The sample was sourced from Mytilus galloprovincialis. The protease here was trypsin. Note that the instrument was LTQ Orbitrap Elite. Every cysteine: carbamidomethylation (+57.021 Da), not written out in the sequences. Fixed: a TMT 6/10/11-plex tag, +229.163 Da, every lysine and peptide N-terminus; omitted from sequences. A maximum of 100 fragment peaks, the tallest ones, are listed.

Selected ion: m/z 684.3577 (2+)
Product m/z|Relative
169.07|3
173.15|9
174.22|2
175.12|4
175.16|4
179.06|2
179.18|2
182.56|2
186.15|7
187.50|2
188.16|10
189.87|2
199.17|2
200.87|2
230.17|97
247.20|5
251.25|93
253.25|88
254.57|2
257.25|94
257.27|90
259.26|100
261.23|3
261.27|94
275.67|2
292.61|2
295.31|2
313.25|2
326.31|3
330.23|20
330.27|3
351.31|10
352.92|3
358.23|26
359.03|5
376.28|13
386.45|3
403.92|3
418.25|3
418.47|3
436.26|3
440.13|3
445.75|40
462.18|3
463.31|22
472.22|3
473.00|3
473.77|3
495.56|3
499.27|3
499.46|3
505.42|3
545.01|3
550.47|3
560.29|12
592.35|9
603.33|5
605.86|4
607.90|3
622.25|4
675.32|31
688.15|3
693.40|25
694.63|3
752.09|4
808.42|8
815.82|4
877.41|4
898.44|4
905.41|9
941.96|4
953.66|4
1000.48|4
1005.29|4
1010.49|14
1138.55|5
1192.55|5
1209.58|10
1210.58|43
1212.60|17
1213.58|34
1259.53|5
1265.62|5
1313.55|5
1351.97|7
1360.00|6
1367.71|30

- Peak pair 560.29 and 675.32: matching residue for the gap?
  With a residue mass of 115.03, aspartate (D) matches the gap of 115.03.

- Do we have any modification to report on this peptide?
  The answer is no.

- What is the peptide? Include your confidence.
  QSDDTESK
Probability correct: 0.99
Close rivals: none in contention

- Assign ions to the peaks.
  * 230.17 = intact tag
* 330.23 = a1
* 358.23 = b1
* 376.28 = y1
* 463.31 = y2
* 560.29 = b3
* 592.35 = y3
* 675.32 = b4
* 693.40 = y4
* 808.42 = y5
* 877.41 = a6
* 905.41 = b6
* 1010.49 = y7
* 1367.71 = precursor

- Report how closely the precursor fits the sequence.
  Referenced to the computed m/z of 684.3564, the error is +1.9 ppm.

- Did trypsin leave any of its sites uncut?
  The peptide contains none.

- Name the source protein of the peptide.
  Inositol 1,4,5-trisphosphate receptor (MGAL_10B034685, A0A8B6FUU9), residues 1049 to 1056.

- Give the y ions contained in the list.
  y1, y2, y3, y4, y5 and y7.